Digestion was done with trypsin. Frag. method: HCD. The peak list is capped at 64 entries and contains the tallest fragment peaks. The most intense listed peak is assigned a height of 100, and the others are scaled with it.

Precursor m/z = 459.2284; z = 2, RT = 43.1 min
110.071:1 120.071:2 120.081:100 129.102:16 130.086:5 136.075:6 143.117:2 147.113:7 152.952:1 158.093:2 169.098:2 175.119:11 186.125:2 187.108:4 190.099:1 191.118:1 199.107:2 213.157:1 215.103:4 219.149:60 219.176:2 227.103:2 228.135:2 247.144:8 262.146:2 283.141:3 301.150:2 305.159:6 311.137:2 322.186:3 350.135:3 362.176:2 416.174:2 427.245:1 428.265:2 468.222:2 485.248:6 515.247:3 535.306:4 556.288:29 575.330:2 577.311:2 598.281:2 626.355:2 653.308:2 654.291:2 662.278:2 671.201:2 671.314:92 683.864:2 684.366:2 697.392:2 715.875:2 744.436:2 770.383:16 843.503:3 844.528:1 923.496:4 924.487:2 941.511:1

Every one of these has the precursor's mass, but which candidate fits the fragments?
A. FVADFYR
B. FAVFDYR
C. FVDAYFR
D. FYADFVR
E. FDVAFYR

C, FVDAYFR.

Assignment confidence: 0.99
Peaks accounted for:
175.119: y1 +R
322.186: y2 +F
485.248: y3 +Y
556.288: y4 +A
671.314: y5 +D
770.383: y6 +V
247.144: b2 +FV
158.093: y1-NH3
305.159: y2-NH3
468.222: y3-NH3
653.308: y5-H2O
654.291: y5-NH3
219.149: a2
187.108: internal VD-CO
215.103: internal VD
311.137: internal YF
350.135: internal DAY
120.081: Imm-F
136.075: Imm-Y